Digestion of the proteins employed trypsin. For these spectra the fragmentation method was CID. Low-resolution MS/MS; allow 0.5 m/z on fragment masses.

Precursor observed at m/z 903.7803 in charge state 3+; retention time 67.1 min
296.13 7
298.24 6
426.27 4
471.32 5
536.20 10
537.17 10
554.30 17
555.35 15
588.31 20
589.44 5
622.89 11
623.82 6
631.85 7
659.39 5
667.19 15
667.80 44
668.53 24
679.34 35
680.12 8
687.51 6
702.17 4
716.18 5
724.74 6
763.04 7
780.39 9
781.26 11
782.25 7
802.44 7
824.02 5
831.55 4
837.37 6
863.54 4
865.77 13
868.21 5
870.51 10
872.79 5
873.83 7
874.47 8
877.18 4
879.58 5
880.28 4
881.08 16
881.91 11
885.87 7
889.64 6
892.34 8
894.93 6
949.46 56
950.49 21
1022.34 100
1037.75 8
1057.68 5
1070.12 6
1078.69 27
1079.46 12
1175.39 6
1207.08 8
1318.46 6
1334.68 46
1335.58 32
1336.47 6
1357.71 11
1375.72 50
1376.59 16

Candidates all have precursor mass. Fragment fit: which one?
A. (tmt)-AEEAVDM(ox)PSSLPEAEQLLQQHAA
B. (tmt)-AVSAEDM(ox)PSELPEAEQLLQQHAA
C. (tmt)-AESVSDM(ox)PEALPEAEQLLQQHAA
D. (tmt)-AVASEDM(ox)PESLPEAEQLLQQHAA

Answer: D
How many b and y ions match? 11 for A, 14 for B, 12 for C and 16 for D.

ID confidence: very strong
Ion assignments: y3 at 298.24 | y4 at 426.27 | b3 at 471.32 | y5-H2O at 536.20 | y5 at 554.30 | b9++ at 588.31 | y12++ at 667.80 | b11-H2O++ at 679.34 | b5 at 687.51 | y7 at 780.39 | b6 at 802.44 | y16++ at 881.08 | b15-H2O++ at 892.34 | b7 at 949.46 | b7 13C at 950.49 | b17++ at 1022.34 | b18++ at 1078.69 | y12 at 1334.68 | y12 13C at 1335.58 | b11-H2O at 1357.71 | b11 at 1375.72 | b11 13C at 1376.59